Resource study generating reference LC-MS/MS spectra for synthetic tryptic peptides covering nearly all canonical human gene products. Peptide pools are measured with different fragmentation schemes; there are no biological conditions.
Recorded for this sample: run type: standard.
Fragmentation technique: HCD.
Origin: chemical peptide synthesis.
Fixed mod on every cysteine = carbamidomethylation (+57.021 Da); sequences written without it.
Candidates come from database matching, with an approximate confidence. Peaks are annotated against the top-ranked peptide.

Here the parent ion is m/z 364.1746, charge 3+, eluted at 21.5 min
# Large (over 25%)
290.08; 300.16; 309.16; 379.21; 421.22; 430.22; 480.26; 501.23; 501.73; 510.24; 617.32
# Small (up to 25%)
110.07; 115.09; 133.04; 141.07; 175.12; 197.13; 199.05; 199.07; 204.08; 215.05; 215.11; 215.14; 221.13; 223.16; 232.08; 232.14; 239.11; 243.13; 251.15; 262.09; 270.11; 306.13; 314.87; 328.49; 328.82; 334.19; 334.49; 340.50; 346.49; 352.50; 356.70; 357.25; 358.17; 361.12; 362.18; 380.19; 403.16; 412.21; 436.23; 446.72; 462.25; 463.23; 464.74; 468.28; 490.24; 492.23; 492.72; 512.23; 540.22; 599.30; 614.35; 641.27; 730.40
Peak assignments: y8^2 (510.24) | y4 (480.26) | y7-18^2 (421.22) | y5^2 (309.16) | y5 (617.32) | y8-17^2 (501.73) | y8-18^2 (501.23) | y5-18^2 (300.16) | y7^2 (430.22) | y3 (379.21) | internal-CE (290.08) | immonium H (110.07) | y6 (730.40) | y6-18^2 (356.70) | b2 (232.08) | internal-EL-28 (215.14) | a2 (204.08) | internal-CE-28 (262.09) | y2 (232.14) | internal-CEL (403.16) | y3-17 (362.18) | y5-18 (599.30) | internal-LH (251.15) | y8^3 (340.50) | internal-ELH (380.19) | immonium C(cam) (133.04) | internal-CELH (540.22) | y1 (175.12) | b3 (361.12) | internal-EL (243.13) | y4-18 (462.25) | y4-17 (463.23) | internal-HT (239.11) | internal-LH-28 (223.16) | y2-17 (215.11) | parent-18^3 (358.17) | b5^2 (306.13)
Sequences that fit: {"ACELHTFGR": 0.99}
Precursor mass error: -0.5 ppm | Matched intensity: 85% | Backbone bonds with an ion: 8 of 8 | Precursor neutral mass: 1089.502 Da | Order not shown by the fragments: none